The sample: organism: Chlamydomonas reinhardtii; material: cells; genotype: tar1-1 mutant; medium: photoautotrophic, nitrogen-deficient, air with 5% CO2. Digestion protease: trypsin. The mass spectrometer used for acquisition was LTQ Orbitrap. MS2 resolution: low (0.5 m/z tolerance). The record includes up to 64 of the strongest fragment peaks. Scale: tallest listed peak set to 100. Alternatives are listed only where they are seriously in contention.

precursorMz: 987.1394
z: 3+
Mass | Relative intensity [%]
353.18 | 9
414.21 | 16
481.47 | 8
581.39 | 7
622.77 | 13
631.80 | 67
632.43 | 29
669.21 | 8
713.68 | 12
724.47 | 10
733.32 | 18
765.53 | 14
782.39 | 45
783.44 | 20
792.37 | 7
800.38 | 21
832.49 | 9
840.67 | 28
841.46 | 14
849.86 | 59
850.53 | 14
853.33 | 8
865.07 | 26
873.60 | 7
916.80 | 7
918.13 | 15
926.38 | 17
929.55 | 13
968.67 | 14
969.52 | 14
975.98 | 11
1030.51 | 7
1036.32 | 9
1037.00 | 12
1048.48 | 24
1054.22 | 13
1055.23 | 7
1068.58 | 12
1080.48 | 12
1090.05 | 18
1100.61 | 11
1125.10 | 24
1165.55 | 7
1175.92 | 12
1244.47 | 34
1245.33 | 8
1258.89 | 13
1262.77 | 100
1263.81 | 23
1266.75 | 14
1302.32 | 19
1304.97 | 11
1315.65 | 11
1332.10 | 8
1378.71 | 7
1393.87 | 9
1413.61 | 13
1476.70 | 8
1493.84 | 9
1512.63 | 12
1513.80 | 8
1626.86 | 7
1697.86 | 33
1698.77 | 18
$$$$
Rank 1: RLS[+79.9663]YISNDANGAAVNAPPGSAAPAAANPGGK
Certainty: 0.55
Alternatives: RLSYIS[+79.9663]NDANGAAVNAPPGSAAPAAANPGGK, probability 0.25; RLSY[+79.9663]ISNDANGAAVNAPPGSAAPAAANPGGK, probability 0.20
The doubt is over which residue is modified.
Measured neutral mass: 2958.396 Da
Labelled peaks, assuming the first: b12-H3PO4++ or y15-H2O++ (622.77); y15++ (631.80); y17++ (724.47); y9 (782.39); y9 13C (783.44); b6 (800.38); b16-H2O++ (840.67); b16++ (849.86); y10 (853.33); y21++ (873.60); b19-H3PO4++ (926.38); b21++ (1054.22); y13 (1068.58); y25++ or b22-H2O++ (1080.48); b9 (1100.61); y14 (1165.55); b26++ or b12-H3PO4 (1244.47); y15 (1262.77); y15 13C (1263.81); b13-H3PO4 (1315.65); b29++ (1378.71); b13 (1413.61); b14 (1512.63); b14 13C (1513.80); b15 (1626.86); b16 (1697.86); b16 13C (1698.77)